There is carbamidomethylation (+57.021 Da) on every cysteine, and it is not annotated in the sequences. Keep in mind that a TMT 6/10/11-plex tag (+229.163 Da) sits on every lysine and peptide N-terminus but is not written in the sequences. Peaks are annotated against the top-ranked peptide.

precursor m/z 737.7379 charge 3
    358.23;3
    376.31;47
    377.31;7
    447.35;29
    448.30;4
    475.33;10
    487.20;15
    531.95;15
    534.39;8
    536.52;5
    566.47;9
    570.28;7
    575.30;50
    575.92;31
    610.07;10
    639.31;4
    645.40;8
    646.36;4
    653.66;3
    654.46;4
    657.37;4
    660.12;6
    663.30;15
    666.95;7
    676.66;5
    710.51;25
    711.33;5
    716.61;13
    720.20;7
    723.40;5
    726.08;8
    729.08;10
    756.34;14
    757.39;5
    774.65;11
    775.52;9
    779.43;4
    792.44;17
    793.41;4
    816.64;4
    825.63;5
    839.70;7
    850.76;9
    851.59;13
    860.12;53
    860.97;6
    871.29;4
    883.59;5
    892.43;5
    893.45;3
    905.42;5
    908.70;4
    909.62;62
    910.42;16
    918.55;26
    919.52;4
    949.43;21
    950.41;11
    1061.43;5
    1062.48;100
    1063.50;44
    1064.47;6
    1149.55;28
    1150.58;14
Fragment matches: [(376.31, "y(1) +K"), (447.35, "y(2) +A"), (534.39, "y(3) +S"), (663.30, "y(4) +T(fo)"), (792.44, "y(5) +E"), (905.42, "y(6) +L"), (1149.55, "y(8) +PF"), (575.30, "y(8)++"), (779.43, "b(5)"), (892.43, "b(6) +L"), (949.43, "b(7) +G"), (475.33, "b(7)++"), (1062.48, "b(8) +I"), (531.95, "b(8)++"), (710.51, "b(11)++ +PFL"), (918.55, "b(15)++"), (358.23, "y(1)-H2O"), (566.47, "y(8)-H2O++"), (909.62, "b(15)-H2O++"), (377.31, "y(1) isotope"), (448.30, "y(2) isotope"), (793.41, "y(5) isotope"), (893.45, "b(6) isotope"), (950.41, "b(7) isotope"), (1063.50, "b(8) isotope"), (1150.58, "y(8) isotope")]
Best candidate: EFADSLGIPFLET(fo)SAK
P(correct): 75%
Close rivals: EFADSLGIPFLETS(fo)AK 10%

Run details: The biological source of the sample is Homo sapiens. Conditions of this sample: strain: OCI-AML3; material: cells. The protease used was trypsin. Fragmentation = CID. Expect fragment mass errors of up to 0.5 m/z.